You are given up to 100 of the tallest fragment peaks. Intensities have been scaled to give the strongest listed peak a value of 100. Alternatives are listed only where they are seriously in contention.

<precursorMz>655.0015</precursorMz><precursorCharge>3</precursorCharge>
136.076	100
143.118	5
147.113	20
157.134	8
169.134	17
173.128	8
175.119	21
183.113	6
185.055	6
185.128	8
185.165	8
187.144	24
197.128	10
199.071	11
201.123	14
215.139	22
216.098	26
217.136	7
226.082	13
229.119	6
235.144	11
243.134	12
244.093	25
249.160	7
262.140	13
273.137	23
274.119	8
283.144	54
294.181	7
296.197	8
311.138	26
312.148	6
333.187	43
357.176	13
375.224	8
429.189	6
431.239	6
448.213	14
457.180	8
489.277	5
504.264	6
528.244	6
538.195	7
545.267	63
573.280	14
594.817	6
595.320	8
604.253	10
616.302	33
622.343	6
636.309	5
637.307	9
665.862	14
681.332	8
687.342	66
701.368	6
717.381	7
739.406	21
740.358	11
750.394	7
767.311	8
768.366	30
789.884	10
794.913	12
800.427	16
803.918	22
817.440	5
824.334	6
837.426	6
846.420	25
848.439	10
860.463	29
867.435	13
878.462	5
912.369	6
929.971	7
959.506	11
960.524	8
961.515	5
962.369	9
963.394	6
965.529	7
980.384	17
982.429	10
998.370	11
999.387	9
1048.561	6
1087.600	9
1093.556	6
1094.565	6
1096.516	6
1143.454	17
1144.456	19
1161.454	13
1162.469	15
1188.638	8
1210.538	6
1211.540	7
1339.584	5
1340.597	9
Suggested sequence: NELEFSGVKIENVEIDK - 90%
Molecular formula: C86H139N21O31; Calculated monoisotopic mass: 1961.9946 Da; Error: -6.1 ppm; Cleavages seen: 13 of 16; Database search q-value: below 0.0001; Measured neutral mass: 1961.983 Da
Fragment annotation:
  147.113 y1
  216.098 a2
  226.082 b2-H2O
  244.093 b2
  262.140 y2
  357.176 b3
  375.224 y3
  504.264 y4
  622.343 y11++
  665.862 y12++
  717.381 y6
  739.406 y13++
  794.913 y14-H2O++
  803.918 y14++
  846.420 y7
  860.463 y15++
  959.506 y8
  1087.600 y9
Likely interfering peptide: DFGHFYGSSYIAAPDGTR, 3+, precursor 654.30. Ions: y1 175.119, y3 333.187, y4 448.213, b4 457.180, y5 545.267, b5 604.253, y6 616.302, y7 687.342, b6 767.311, y8 800.427, b7 824.334

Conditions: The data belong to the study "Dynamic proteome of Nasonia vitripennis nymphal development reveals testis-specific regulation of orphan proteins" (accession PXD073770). The sample material stems from Nasonia vitripennis. The peptides come from proteins digested with trypsin. Measured on Q Exactive HF.